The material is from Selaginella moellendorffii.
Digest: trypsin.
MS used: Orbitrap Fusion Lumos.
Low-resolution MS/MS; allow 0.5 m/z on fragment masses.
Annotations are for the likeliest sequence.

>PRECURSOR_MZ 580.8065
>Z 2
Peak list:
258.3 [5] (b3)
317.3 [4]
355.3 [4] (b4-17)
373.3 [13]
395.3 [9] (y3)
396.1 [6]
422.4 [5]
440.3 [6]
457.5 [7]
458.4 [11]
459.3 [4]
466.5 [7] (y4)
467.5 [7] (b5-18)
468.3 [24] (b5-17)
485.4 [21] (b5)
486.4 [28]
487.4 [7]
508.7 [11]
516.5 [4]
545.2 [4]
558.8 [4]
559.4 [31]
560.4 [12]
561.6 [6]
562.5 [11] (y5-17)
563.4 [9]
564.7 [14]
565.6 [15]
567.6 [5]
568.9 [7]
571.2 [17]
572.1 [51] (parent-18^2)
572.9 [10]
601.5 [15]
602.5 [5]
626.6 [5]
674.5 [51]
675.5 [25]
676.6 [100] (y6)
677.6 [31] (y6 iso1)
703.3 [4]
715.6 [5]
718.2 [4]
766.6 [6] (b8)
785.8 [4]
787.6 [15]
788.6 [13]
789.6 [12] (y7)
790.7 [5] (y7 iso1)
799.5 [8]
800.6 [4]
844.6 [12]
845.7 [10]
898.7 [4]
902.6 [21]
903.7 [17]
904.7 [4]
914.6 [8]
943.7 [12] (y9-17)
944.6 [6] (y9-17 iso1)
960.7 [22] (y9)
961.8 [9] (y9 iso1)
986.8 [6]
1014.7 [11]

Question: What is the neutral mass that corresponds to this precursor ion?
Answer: The m/z less the proton mass (1.00728), all multiplied by 2, is 1159.598 Da.

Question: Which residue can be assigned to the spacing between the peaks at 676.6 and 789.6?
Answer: Observed 113.0, residue mass 113.1, matched to leucine or isoleucine (L/I).

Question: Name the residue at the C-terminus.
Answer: Arginine, written R.

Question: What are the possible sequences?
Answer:
1) AEGNLPLAGYR | 0.99

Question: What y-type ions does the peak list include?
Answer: y3, y4, y6, y7 and y9.

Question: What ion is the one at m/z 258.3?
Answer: The m/z 258.3 peak is b3, meaning the first 3 residues (AEG), charge 1+.